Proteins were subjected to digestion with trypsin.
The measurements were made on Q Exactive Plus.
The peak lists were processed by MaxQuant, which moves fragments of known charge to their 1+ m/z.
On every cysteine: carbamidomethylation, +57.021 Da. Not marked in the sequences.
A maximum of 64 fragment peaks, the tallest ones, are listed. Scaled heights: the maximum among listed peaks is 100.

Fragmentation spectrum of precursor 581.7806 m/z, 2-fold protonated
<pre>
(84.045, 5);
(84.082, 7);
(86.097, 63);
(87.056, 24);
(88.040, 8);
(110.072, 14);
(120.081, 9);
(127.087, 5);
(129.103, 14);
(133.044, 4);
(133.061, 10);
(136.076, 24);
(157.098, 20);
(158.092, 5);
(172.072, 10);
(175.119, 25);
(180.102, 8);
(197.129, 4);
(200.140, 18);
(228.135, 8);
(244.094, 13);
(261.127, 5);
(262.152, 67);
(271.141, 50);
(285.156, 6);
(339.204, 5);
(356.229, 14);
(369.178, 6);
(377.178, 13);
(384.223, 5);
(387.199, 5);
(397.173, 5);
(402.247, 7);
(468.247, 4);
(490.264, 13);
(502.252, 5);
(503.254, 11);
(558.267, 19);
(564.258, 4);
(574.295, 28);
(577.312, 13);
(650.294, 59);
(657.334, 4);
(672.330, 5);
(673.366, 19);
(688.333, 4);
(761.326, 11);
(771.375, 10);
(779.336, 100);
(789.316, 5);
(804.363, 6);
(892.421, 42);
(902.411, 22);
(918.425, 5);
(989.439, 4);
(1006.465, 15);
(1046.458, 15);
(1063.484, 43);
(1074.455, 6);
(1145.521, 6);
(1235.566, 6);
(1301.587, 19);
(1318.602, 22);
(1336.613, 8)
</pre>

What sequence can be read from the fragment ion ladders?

A precursor at m/z 581.7806 with charge 2+ means a neutral mass of 1161.547 Da.

y ions in order from the C-terminus, measured from water plus a proton (19.018):
y1 175.119: +156.101 = R
y2 262.152: +87.033 = S
y3 377.178: +115.026 = D
y4 490.264: +113.086 = L/I
y5 650.294: +160.030 = C(+57.02)
y6 779.336: +129.042 = E
y7 892.421: +113.085 = L/I
y8 1006.465: +114.044 = N
y9 1063.484: +57.019 = G
Mass difference, last y ion to MH+: 99.07 = V

Starting from a proton (1.007), the b series reads from the N-terminus:
b 157.098: +156.091 = perhaps R, or G + V (order unknown)
b 271.141: +114.043 = N
b 384.223: +113.082 = L/I

Peptide matched to the spectrum: VGNLECLDSR, computed mass 1161.545 Da. Caveat: nothing in these steps tells L from I.

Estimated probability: 99%
Peak assignments: y(1) +R at 175.119, y(2) +S at 262.152, y(3) +D at 377.178, y(4) +L at 490.264, y(5) +C at 650.294, y(6) +E at 779.336, y(7) +L at 892.421, y(8) +N at 1006.465, y(9) +G at 1063.484, b(2) +VG at 157.098, b(3) +N at 271.141, b(4) +L at 384.223, y(1)-NH3 at 158.092, y(6)-H2O at 761.326, y(8)-NH3 at 989.439, y(9)-NH3 at 1046.458, a(2) at 129.103, a(4) at 356.229, int. GN at 172.072, int. NL-CO at 200.140, int. NL at 228.135, int. GNL at 285.156, imm E-H2O at 84.045, imm L/I at 86.097, imm N at 87.056, imm D at 88.040, imm C(cam) at 133.044